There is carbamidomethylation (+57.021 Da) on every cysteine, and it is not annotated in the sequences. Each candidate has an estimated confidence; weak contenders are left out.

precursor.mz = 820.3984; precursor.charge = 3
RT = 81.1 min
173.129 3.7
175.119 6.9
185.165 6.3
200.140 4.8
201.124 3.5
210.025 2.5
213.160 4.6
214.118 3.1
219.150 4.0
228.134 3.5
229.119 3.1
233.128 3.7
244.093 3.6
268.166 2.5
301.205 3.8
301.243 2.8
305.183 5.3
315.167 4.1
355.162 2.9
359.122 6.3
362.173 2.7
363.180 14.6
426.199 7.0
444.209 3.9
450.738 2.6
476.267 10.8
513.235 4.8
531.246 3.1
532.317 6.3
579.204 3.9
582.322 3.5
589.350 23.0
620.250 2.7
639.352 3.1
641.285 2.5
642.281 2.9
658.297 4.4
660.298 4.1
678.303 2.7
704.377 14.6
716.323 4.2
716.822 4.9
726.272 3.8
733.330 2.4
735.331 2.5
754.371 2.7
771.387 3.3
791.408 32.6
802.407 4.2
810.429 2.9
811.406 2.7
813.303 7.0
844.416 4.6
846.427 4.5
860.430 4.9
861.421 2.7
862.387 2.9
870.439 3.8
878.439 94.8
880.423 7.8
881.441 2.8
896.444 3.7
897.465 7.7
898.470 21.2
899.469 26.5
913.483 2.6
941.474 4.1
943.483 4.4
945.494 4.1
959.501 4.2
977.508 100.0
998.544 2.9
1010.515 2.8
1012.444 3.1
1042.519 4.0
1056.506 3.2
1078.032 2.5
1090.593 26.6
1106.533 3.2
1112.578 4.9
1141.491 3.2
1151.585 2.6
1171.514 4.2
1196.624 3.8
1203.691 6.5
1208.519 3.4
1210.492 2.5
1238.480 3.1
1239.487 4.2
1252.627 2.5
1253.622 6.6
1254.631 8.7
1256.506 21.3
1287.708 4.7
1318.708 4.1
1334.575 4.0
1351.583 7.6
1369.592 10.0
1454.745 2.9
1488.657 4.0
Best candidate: AAATESFGYNEDLIVSSDIIGMR, 99%
Modified residues: none
Molecular formula: C106H167N27O38S
Error: +1.9 ppm
Intensity explained: 60%
Bonds covered: 18 of 22
Precursor neutral mass: 2458.173 Da
Order taken from the database: Y9-N10, G21-M22
Explained peaks: y9 977.508 | y8 878.439 | y7 791.408 | y10 1090.593 | y5 589.350 | b12 1256.506 | y3 363.180 | y6 704.377 | y4 476.267 | b13 1369.592 | b13-H2O 1351.583 | b5-H2O 426.199 | y1 175.119 | int. IV-CO 185.165 | int. NED 359.122 | y8-H2O 860.430 | b6-H2O 513.235 | int. IV 213.160 | y9-H2O 959.501 | b12-NH3 1239.487 | y12 1318.708 | b7-H2O 660.298 | b4 315.167 | b5 444.209 | int. NE 244.093 | int. DL-CO 201.124 | b11 1141.491 | int. DL 229.119 | b10 1012.444 | b6 531.246 | b3 214.118 | y8-NH3 861.421 | b7 678.303 | b8 735.331

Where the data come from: The sample material stems from Segatella baroniae B14. Recorded for this sample: strain: B14; material: cells; medium: M2-B. Proteolysis was carried out with trypsin. The spectra come from Q Exactive HF, and fragmentation was by HCD.